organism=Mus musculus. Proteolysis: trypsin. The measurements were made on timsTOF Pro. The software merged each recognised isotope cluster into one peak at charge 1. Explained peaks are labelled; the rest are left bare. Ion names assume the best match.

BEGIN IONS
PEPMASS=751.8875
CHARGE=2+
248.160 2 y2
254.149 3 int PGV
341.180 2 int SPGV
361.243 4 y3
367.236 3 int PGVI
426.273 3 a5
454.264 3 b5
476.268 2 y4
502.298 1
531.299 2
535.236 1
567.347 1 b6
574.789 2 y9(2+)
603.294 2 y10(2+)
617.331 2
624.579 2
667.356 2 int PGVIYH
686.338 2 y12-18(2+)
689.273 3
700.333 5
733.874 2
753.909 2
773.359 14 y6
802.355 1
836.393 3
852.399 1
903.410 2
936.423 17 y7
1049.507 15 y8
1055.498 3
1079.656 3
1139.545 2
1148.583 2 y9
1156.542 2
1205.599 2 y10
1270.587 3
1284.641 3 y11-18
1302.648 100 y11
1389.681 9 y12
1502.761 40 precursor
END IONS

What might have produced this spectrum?
LSPGVIYHC[Carbamidomethyl]DLTK
Est. probability: 99%

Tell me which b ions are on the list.
b5 and b6.

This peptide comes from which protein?
Prolyl endopeptidase (Prep, Q9QUR6), residues 402 to 414.

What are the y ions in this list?
y2, y3, y4, y6, y7, y8, y9, y10, y11 and y12.

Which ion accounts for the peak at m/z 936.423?
Peak m/z 936.423 -> y7: the last 7 residues (YHCDLTK), charge 1+.